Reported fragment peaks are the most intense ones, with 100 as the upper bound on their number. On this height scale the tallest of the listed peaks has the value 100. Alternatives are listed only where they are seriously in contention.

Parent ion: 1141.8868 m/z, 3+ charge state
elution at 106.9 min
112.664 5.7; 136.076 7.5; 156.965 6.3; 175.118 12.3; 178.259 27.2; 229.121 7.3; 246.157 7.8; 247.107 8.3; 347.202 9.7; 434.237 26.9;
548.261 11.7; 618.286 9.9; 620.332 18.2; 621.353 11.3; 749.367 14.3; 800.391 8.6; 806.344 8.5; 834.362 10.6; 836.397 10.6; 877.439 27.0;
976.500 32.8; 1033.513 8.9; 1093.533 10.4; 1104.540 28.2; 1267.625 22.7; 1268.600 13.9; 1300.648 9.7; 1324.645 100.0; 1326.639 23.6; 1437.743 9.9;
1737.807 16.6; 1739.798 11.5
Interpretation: VM[Oxidation]QTAAFSLAEVSYATGENIGYQVQESVSTAR [90%]
Modified residues: oxidation on M2; Molecular formula: C147H231N39O53S; Theoretical neutral mass: 3422.6300 Da; Mass error: +2.5 ppm; Backbone bonds with an ion: 14 of 31; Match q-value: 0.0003; Order not shown by the fragments: V1-M2, Q3-A6, F7-T16, G17-N19, Y22-Q23, S27-V28
Fragment ions: 136.076 [Y immonium]; 175.118 [y1]; 246.157 [y2]; 247.107 [b2]; 347.202 [y3]; 434.237 [y4]; 618.286 [b6]; 620.332 [y6]; 749.367 [y7]; 877.439 [y8]; 976.500 [y9]; 1267.625 [y11]; 1324.645 [y12]; 1437.743 [y13]; 1737.807 [y16]

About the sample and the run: Experimental condition: organism: Saccharomyces cerevisiae. The protein sample was treated with trypsin for digestion. Fragment ions were generated by HCD.